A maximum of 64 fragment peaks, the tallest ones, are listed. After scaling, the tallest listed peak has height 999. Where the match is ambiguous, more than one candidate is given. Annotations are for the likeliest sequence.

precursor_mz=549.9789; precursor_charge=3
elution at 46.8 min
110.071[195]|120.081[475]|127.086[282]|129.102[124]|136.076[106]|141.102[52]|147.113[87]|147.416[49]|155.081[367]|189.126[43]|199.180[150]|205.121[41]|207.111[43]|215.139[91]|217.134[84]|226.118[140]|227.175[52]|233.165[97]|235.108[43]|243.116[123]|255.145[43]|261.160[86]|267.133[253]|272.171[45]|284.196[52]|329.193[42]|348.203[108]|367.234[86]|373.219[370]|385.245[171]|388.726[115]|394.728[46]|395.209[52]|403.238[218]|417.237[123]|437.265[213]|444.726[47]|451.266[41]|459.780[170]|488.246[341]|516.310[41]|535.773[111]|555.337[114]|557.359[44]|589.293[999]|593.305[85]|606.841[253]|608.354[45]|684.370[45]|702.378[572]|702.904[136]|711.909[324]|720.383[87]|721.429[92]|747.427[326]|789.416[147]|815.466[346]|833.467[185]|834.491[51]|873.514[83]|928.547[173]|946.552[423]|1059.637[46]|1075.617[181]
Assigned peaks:
- y2, 272.171
- y3, 373.219
- y4, 488.246
- y5, 589.293
- y6, 702.378
- y7, 815.466
- y8, 928.547
- y9, 1075.617
- y10^2, 606.841
- y12^2, 711.909
- y13^2, 747.427
- b2, 155.081
- b3, 226.118
- b7, 720.383
- b8, 833.467
- b8^2, 417.237
- b9, 946.552
- b10, 1059.637
- y2-NH3, 255.145
- y6-H2O, 684.370
- y12-H2O^2, 702.904
- a2, 127.086
- internal-LL-CO, 199.180
- internal-LT, 215.139
- internal-LL, 227.175
- internal-FL-CO, 233.165
- internal-FL, 261.160
- internal-PLH, 348.203
- internal-PLHFL, 608.354
- internal-PLHFLL, 721.429
- immonium H, 110.071
- immonium F, 120.081
Proposed peptide: GPAPLHFLLLTDTPR (firm)
PTMs: none
Elemental formula: C77H122N20O20
Calculated monoisotopic mass: 1646.9144 Da
Error: +0.3 ppm
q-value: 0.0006
Termini: one end was not made by the enzyme
Residues whose order the peaks leave open: G1-P2, P4-L5, P14-R15

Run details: Experimental condition: run type: standard; material: synthetic tryptic peptide pool. Fragment spectra were generated by HCD and measured on Orbitrap Fusion ETD. Sample: chemically synthesised peptides.